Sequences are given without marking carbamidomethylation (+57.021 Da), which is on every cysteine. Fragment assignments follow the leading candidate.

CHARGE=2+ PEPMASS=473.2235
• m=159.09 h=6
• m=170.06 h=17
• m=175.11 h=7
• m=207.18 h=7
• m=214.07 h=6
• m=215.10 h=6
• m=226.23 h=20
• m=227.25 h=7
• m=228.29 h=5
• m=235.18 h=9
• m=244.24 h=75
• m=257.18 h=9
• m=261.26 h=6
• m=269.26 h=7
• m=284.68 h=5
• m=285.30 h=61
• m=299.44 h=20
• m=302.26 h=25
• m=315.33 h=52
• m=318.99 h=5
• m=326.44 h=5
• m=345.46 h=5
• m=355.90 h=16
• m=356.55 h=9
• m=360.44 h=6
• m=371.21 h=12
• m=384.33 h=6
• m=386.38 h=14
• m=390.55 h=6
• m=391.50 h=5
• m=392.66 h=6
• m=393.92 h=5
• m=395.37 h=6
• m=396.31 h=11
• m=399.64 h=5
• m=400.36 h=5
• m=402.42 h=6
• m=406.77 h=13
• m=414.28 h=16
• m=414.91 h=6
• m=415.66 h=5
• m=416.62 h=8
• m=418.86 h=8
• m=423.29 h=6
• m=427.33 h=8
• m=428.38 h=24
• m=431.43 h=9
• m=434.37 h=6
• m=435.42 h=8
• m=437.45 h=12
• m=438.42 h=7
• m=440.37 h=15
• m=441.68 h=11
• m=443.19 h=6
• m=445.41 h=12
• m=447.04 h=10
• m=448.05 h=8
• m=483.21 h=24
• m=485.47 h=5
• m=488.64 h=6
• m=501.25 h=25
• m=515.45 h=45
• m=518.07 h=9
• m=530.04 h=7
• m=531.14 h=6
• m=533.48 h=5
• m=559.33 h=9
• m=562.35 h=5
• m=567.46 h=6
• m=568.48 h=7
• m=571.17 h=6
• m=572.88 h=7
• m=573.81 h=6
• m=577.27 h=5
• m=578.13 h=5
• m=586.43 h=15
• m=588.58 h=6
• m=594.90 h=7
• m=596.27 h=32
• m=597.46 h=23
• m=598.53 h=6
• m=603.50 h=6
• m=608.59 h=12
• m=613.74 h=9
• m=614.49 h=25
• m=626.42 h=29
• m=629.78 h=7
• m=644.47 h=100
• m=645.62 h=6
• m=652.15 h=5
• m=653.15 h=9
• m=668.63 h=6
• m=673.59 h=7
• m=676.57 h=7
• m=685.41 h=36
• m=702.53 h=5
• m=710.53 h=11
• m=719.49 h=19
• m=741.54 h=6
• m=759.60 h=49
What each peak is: 244.24 [y2 +PK] | 315.33 [y3 +A] | 428.38 [y4 +L] | 515.45 [y5 +S] | 644.47 [y6 +E] | 759.60 [y7 +D] | 302.26 [b2 +WD] | 226.23 [y2-H2O] | 626.42 [y6-H2O] | 741.54 [y7-H2O] | 645.62 [y6 iso1]
Ranking:
  WDESLAPK, probability 99%
PTMs: none
Elemental formula: C43H64N10O14
Matched intensity: 33%
Bonds covered: 6 of 7
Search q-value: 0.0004
Measured neutral mass: 944.432 Da
Termini: one end was not made by the enzyme
Order taken from the database: P7-K8

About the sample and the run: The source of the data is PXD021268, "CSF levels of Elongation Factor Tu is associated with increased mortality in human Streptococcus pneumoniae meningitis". Species sampled: Homo sapiens. Experimental condition: material: cerebrospinal fluid; clinical group: pneumococcal meningitis; time: hospital admission, before antibiotics. The proteins underwent trypsin digestion. Mass spectrometer: LTQ Orbitrap. Fragmentation method: CID. Low-resolution MS/MS; allow 0.5 m/z on fragment masses.